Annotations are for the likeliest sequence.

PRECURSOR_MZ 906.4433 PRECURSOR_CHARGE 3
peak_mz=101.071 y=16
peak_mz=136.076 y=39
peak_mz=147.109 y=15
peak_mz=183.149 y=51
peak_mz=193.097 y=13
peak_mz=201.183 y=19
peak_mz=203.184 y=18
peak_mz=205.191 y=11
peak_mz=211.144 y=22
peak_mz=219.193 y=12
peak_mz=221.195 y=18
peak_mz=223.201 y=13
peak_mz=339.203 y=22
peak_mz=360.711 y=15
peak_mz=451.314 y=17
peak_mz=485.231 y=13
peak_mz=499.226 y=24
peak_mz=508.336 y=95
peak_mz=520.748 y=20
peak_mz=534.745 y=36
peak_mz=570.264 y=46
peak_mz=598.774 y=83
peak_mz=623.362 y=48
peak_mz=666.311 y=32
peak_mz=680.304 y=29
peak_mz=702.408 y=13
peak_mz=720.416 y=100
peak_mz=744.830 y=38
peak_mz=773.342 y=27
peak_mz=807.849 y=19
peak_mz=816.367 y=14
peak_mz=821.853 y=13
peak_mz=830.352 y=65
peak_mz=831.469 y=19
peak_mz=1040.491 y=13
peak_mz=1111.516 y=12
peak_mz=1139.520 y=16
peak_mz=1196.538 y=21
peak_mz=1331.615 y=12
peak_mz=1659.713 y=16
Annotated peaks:
- y1 +K(itraq8), 451.314
- y2 +G, 508.336
- y3 +N(deam), 623.362
- y4 +P, 720.416
- y4++, 360.711
- b5++, 499.226
- b6++ +A, 534.745
- b7 +A, 1139.520
- b7++, 570.264
- b8 +G, 1196.538
- b8++, 598.774
- b9++ +Y, 680.304
- b10++ +E, 744.830
- b11++ +G, 773.342
- b12 +N, 1659.713
- b12++, 830.352
- y4-H2O, 702.408
- b12-NH3++, 821.853
- int. PI-CO, 183.149
- int. PI, 211.144
- int. PIQ, 339.203
- Imm-Q, 101.071
- Imm-Y, 136.076
First choice: (itraq8)-RC(cam)ESC(cam)AAGYEGNPIQPN(deam)GK(itraq8) - 99%
Molecular formula: C99[13C]14H181N33[15N]2O38S2
Theoretical neutral mass: 2716.3159 Da
Mass error: -2.9 ppm
Bonds covered: 12 of 18

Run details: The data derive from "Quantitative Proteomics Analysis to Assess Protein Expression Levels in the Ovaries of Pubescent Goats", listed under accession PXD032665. Sample from Capra hircus. Conditions of this sample: strain: Anhui white goat; material: ovary; itraq mix: prepubertal and pubertal ovaries. Cleavage enzyme: trypsin. Measurements were performed with Q Exactive HF as the instrument.